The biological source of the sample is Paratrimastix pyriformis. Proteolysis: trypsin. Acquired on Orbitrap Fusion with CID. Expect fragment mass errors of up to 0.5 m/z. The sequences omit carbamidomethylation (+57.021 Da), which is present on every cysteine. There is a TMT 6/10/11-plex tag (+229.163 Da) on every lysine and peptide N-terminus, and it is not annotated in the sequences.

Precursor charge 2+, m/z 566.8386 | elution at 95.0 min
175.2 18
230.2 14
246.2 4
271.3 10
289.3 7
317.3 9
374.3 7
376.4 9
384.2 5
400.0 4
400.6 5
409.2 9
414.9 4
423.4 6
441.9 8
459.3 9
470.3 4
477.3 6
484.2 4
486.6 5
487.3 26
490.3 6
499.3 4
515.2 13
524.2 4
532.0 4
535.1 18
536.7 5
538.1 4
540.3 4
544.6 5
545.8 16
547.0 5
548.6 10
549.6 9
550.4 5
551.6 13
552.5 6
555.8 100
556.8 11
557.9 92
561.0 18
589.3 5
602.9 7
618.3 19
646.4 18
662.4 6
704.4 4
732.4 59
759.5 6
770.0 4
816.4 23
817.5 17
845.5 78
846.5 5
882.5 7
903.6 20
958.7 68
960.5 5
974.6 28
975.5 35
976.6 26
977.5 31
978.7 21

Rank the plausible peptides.
  SGIMNIIR	secure, 99%

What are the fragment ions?
175.2: y1; 515.2: y4; 646.4: y5; 759.5: y6; 816.4: y7; 409.2: y7 2+; 317.3: b1; 374.3: b2; 487.3: b3; 618.3: b4; 732.4: b5; 845.5: b6; 958.7: b7; 384.2: y3-NH3; 289.3: a1; 459.3: a3; 704.4: a5; 557.9: precursor-H2O 2+; 846.5: b6 iso1

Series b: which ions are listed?
b1, b2, b3, b4, b5, b6 and b7.

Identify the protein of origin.
EF-hand domain-containing protein (PAPYR_11849, A0ABQ8U2Y1), residues 117 to 124.